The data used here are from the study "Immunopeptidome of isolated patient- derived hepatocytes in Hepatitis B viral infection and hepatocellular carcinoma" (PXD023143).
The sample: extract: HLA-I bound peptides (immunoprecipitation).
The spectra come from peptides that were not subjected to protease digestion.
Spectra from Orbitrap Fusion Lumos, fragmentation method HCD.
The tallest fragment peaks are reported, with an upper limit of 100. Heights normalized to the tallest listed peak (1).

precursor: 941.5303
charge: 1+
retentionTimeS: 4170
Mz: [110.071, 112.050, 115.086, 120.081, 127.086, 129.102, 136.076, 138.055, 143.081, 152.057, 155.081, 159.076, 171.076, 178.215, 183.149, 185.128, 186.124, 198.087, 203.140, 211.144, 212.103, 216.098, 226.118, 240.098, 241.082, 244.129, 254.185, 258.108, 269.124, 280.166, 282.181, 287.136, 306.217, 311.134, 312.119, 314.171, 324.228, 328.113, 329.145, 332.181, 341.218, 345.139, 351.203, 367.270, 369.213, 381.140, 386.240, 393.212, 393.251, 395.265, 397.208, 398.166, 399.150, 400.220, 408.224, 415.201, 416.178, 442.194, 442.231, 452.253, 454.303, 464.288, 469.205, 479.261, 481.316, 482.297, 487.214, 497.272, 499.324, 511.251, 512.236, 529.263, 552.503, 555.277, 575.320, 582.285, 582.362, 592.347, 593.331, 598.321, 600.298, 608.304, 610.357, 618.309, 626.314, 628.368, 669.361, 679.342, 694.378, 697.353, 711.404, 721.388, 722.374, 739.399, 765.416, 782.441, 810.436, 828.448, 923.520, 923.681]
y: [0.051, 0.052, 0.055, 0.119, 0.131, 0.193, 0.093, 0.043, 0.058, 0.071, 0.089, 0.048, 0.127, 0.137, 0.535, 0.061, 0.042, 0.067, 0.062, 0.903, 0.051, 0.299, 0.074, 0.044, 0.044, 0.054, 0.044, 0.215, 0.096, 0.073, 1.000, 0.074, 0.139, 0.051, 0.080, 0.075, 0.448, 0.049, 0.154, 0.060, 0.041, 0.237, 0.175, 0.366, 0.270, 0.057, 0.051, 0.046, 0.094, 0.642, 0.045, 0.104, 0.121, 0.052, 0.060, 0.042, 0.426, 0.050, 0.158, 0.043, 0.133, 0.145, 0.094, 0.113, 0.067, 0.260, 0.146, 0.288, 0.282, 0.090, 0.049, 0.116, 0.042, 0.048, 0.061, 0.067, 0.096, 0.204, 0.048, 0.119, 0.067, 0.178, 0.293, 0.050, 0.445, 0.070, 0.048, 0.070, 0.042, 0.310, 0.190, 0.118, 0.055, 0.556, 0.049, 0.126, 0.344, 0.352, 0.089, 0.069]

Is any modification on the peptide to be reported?
No.

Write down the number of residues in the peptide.
9 residues in total.

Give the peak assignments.
a2 183.149; y2-H2O 185.128; y2 203.140; b2 211.144; internal-ASQ-H2O 269.124; internal-PLA 282.181; internal-ASQ 287.136; internal-QEA-H2O 311.134; y3-H2O 314.171; b3 324.228; internal-QEA 329.145; y3 332.181; internal-SQE 345.139; a4 367.270; internal-PLAS 369.213; b4 395.265; internal-LASQ 400.220; internal-ASQE 416.178; y4-H2O 442.231; a5 454.303; b5-H2O 464.288; b5 482.297; internal-PLASQ 497.272; y5-H2O 529.263; a6 582.362; b6-H2O 592.347; b6-NH3 593.331; y6-H2O 600.298; b6 610.357; y6 618.309; internal-PLASQE 626.314; a7 711.404; b7-H2O 721.388; b7-NH3 722.374; b7 739.399; a8 782.441; b8 810.436; y8 828.448; prec-H2O 923.520

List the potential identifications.
LPLASQEAL (prob. 0.99)

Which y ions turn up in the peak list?
y2, y3, y6 and y8.

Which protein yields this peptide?
Dolichyl-diphosphooligosaccharide--protein glycosyltransferase subunit 2 (RPN2, P04844), residues 137 to 145.